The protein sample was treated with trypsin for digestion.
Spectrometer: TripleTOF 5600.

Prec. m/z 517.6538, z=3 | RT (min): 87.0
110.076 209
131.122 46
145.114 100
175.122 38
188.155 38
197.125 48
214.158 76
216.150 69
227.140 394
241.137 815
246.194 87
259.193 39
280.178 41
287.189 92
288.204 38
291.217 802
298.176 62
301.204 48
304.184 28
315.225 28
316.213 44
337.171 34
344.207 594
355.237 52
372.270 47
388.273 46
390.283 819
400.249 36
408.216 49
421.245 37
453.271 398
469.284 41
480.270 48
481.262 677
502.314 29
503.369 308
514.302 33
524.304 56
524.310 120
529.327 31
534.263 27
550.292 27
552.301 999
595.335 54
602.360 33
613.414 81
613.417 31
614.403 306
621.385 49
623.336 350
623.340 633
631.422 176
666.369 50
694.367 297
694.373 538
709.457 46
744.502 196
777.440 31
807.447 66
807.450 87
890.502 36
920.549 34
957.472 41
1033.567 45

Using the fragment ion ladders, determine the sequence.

Precursor at m/z 517.6538 and 3+, hence neutral mass 1549.940 Da.

Starting from water plus a proton (19.018), the y series reads from the C-terminus:
y1 291.217: +272.199 = K(+144.10)
y2 390.283: +99.066 = V
y3 503.369: +113.086 = L/I
y4 631.422: +128.053 = Q
y5 744.502: +113.080 = L/I
Remainder from the last y ion to MH+: 806.44 = a stretch of undetermined residues

The b ions, taken from the N-terminus, build up from a proton (1.007):
b1 216.150: +215.143 = A with the terminal +144.10
b2 287.189: +71.039 = A
b3 344.207: +57.018 = G
b4 481.262: +137.055 = H
b5 552.301: +71.039 = A
b6 623.340: +71.039 = A
b7 694.373: +71.033 = A
b8 807.450: +113.077 = L/I
b9 920.549: +113.099 = L/I

Peptide: (+144.10)-AAGHAAAILQIVK(+144.10) | calculated mass: 1549.955 Da. The steps do not tell L from I, so the letters chosen there are not shown by the ladders.

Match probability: 99%
Fragment matches: 188.16 (a1), 216.15 (b1), 241.14 (b4 2+), 259.19 (a2), 287.19 (b2), 291.22 (y1), 316.21 (y4 2+), 344.21 (b3), 355.24 (internal-ILQ), 372.27 (y2-H2O), 390.28 (y2), 453.27 (a4), 481.26 (b4), 503.37 (y3), 524.30 (a5), 552.30 (b5), 613.42 (y4-H2O), 614.40 (y4-NH3), 623.34 (b6), 631.42 (y4), 694.37 (b7), 744.50 (y5), 807.45 (b8), 920.55 (b9)